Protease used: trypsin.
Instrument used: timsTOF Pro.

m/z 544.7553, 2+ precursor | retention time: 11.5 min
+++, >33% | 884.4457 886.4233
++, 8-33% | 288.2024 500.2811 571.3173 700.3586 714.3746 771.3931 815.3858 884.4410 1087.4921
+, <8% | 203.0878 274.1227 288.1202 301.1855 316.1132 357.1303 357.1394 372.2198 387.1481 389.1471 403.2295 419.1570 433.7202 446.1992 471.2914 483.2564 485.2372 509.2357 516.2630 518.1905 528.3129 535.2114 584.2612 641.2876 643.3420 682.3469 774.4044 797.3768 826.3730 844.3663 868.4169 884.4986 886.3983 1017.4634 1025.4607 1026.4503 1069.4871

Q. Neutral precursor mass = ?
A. 1087.496 Da; that is (m/z − 1.00728) times 2.

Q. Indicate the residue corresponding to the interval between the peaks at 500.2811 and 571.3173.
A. Peak-to-peak difference 71.0362; matches alanine (A), residue mass 71.0371.

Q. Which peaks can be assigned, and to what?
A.
y(2) +IR: 288.2024
y(3) +D: 403.2295
y(4) +P: 500.2811
y(5) +A: 571.3173
y(6) +E: 700.3586
y(7) +D: 815.3858
y(8) +A: 886.4233
y(9) +M: 1017.4634
y(9)++: 509.2357
b(3) +AMA: 274.1227
b(4) +D: 389.1471
b(5) +E: 518.1905
y(4)-NH3: 483.2564
y(6)-H2O: 682.3469
y(7)-H2O: 797.3768
y(8)-H2O: 868.4169
ADE internal: 316.1132
ADEA internal: 387.1481

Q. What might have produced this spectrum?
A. AMADEAPDIR
Match probability: 0.99